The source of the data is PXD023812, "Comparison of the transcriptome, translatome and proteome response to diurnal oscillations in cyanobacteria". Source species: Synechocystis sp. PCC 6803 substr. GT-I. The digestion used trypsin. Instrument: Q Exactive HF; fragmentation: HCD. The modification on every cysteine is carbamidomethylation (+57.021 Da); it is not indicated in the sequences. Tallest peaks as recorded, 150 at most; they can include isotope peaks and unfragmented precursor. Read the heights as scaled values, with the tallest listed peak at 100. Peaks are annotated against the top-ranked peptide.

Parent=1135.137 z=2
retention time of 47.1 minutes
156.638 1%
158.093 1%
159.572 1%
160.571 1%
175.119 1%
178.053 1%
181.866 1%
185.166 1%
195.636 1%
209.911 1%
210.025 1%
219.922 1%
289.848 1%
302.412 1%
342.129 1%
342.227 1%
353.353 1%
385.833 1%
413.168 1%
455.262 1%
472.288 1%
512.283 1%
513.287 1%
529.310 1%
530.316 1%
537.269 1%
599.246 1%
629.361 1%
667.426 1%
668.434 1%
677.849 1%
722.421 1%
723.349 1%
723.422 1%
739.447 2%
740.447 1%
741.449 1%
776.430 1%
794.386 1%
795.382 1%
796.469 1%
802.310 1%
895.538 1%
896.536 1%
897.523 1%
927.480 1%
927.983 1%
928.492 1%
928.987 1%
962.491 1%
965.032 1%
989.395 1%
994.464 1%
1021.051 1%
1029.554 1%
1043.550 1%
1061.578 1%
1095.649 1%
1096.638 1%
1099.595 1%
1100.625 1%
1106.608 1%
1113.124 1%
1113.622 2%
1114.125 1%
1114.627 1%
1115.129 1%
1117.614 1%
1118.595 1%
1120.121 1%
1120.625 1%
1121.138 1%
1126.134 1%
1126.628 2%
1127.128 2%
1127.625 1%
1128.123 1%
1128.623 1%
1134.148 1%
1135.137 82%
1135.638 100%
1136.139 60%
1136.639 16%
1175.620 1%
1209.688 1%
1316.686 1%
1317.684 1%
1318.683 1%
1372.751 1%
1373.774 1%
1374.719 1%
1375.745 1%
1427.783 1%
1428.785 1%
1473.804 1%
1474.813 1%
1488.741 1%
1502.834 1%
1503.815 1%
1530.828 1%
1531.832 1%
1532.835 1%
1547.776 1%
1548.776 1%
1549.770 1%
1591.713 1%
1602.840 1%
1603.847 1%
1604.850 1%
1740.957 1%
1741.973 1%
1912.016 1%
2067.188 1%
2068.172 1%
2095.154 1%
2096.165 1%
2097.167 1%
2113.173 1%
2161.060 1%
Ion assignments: 158.093 y1-NH3+ | 175.119 y1+ | 185.166 a2+ | 455.262 y4-NH3+ | 472.288 y4+ | 512.283 y5-NH3+ | 513.287 y5-NH3+ isotope | 529.310 y5+ | 530.316 y5+ isotope | 667.426 b6+ | 668.434 b6+ isotope | 722.421 y7-NH3+ | 723.422 y7-NH3+ isotope | 739.447 y7+ | 740.447 y7+ isotope | 741.449 y7+ 2nd isotope | 796.469 b7+ | 895.538 y9+ | 896.536 y9+ isotope | 897.523 b8+ | 965.032 y18++ | 1043.550 b9-NH3+ | 1095.649 y11+ | 1126.134 prec-H2O++ | 1126.628 prec-NH3++ | 1127.128 prec-NH3++ isotope | 1127.625 prec-NH3++ 2nd isotope | 1128.123 prec-NH3++ 3rd isotope | 1135.137 prec++ | 1135.638 prec++ isotope | 1136.139 prec++ 2nd isotope | 1136.639 prec++ 3rd isotope | 1209.688 y12+ | 1372.751 y13+ | 1473.804 y14+ | 1474.813 y14+ isotope | 1502.834 a14+ | 1530.828 b14+ | 1531.832 b14+ isotope | 1532.835 b14+ 2nd isotope | 1602.840 y15+ | 1603.847 y15+ isotope | 1604.850 y15+ 2nd isotope | 1740.957 b16+ | 1741.973 b16+ isotope | 1912.016 y18-NH3+ | 2095.154 b20+ | 2096.165 b20+ isotope | 2097.167 b20+ 2nd isotope
Best hit: VLQGLRETYNSLGVPIGPTVR [0.99]
PTMs: none; Chemical formula: C101H169N29O30; Explained intensity: 95%; Cleavages seen: 11 of 20; Measured neutral mass: 2268.259 Da